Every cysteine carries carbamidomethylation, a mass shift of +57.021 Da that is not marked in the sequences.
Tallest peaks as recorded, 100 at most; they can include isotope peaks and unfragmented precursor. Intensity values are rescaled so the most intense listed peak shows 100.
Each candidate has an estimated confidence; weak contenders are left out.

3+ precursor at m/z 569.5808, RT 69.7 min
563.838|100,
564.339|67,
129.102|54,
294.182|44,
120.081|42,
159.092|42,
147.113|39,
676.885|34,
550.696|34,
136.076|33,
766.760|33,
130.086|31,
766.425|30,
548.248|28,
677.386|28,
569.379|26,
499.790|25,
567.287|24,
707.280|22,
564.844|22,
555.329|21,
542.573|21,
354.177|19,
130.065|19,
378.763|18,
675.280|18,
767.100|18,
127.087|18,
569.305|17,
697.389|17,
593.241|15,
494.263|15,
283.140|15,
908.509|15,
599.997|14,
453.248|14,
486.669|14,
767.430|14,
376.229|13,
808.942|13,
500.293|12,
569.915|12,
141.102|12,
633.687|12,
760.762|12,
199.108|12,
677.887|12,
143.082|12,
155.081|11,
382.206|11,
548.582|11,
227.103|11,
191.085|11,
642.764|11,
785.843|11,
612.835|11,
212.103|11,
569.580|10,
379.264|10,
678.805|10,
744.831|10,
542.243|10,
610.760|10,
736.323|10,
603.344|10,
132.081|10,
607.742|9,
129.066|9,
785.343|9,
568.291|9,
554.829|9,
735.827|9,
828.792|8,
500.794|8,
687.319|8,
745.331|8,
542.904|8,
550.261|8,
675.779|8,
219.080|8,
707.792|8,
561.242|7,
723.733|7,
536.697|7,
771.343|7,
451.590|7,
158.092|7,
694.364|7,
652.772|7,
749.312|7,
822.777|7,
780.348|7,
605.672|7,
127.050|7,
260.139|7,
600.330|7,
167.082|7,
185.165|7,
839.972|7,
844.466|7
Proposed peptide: M[+15.9949]ADQLTEEQIAEFK and a calcium ion in place of two protons (+37.947 Da), position not fixed by the fragments 90%
Source protein: Calmodulin isoform X2 (LOC113505800, A0A7E5WV73) | Position in protein: 1-14 | Neutral mass: 1705.721 Da
Peaks accounted for:
mz,ion
147.11,y1
294.18,y2
494.26,y4
687.32,y11(2+)
744.83,y12(2+)
780.35,y13(2+)
219.08,b2
129.10,y1-H2O
130.09,y1-NH3
678.81,y11-NH3(2+)
735.83,y12-H2O(2+)
736.32,y12-NH3(2+)
771.34,y13-H2O(2+)
155.08,b2-CH4SO
191.09,a2
548.25,parent-CH4SO(3+)
569.58,parent(3+)
120.08,Imm-F
548.58,parent-CH4SO(3+) isotope
569.92,parent(3+) isotope
745.33,y12(2+) isotope

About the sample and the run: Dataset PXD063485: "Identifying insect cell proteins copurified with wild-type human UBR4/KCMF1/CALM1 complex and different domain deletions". The sample is from Trichoplusia ni. The sample: strain: High Five cells; material: purified recombinant human UBR4/KCMF1/CALM1 complex with copurified insect proteins; extract: HisTrap affinity and size-exclusion purification. The digest was prepared with trypsin. These are HCD spectra acquired on Orbitrap Exploris 480.